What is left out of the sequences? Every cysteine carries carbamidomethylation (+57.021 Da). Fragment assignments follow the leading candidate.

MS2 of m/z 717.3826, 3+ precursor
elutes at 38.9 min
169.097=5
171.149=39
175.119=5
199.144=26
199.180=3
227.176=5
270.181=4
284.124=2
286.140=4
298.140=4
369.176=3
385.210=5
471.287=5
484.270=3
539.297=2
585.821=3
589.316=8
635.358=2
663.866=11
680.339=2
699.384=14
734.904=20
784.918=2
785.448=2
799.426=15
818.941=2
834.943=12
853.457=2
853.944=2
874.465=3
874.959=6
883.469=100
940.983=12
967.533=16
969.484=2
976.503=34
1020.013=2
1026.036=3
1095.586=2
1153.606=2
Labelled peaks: 169.097 [PA internal] | 171.149 [a2] | 175.119 [y1] | 199.144 [b2] | 270.181 [b3] | 284.124 [ADP internal] | 286.140 [VAD internal] | 298.140 [PAE internal] | 369.176 [PAEA internal] | 385.210 [b4] | 471.287 [y9++] | 585.821 [y11++] | 635.358 [y12++] | 663.866 [y13++] | 699.384 [y14++] | 734.904 [y15++] | 799.426 [y16++] | 834.943 [y17++] | 874.465 [y18-H2O++] | 874.959 [y18-NH3++] | 883.469 [y18++] | 940.983 [y19++] | 976.503 [y20++] | 1026.036 [y21++] | 1153.606 [y11-NH3]
Shortlist:
1. VVADPAEAAGVNDRVQLAAAGR, 99%
Modified residues: none
Elemental formula: C90H152N30O31
Bonds covered: 13 of 21
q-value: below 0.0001
Taxon: Frankia alni

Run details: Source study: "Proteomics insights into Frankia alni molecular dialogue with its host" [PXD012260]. The sample was prepared from Frankia alni ACN14a. Digestion protease: trypsin. Spectra were acquired on Q Exactive.